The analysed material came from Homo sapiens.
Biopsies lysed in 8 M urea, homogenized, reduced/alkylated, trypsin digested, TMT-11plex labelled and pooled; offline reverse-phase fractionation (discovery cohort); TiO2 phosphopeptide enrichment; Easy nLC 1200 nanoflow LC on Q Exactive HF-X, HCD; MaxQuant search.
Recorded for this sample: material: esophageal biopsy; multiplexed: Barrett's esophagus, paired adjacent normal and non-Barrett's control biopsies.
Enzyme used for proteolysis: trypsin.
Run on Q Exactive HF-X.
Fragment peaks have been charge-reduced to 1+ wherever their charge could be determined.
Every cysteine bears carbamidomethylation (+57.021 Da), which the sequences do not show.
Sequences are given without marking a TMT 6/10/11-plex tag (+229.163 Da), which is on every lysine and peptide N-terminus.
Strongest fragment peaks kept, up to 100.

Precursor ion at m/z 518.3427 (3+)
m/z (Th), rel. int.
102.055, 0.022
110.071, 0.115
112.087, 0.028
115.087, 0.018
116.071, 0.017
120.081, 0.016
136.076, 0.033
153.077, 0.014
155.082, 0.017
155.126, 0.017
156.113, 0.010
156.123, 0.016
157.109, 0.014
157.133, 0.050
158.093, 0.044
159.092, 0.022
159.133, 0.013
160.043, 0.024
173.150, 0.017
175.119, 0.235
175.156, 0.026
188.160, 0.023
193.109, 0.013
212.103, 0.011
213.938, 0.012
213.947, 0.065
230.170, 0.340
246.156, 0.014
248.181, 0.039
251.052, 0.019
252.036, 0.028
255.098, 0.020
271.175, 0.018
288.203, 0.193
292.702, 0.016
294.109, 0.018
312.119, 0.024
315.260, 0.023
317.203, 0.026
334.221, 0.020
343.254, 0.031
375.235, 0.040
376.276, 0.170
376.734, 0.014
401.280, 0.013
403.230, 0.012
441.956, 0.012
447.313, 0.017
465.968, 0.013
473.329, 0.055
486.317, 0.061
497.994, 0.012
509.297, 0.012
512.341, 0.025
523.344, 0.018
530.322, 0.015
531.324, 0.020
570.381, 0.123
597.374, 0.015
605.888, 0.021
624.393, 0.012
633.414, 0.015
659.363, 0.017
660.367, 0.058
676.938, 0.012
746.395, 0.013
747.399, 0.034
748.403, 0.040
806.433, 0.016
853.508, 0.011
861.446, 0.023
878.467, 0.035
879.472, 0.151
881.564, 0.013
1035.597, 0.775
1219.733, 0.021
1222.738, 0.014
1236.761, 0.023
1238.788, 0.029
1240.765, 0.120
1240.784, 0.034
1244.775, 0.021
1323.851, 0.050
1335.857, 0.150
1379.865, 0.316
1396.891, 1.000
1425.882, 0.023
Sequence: IKTGYKR
ID confidence: 0.90
Modified residues: only the fixed ones
Chemical formula: C63[13C]12H128N15[15N]3O16
Monoisotopic mass: 1552.0069 Da
Share of listed intensity explained: 16%
Backbone bonds with an ion: 4 of 6
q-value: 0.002
Source protein: Non-selective voltage-gated ion channel VDAC1 (VDAC1, P21796)
Location: 114-120
Observed mass: 1552.006 Da
Order not fixed by the main ion series: G4-K6
Marked peaks: imm. R-NH3 at 112.09 | imm. Y at 136.08 | y1-H2O at 157.11 | y1-NH3 at 158.09 | y1 at 175.12 | intact tag at 230.17 | a1 at 315.26 | b1 at 343.25 | y4++ at 376.73 | b3++ at 401.28 | prec-H2O+++ at 512.34 | y6-NH3++ at 597.37 | y6++ at 605.89 | y5 at 853.51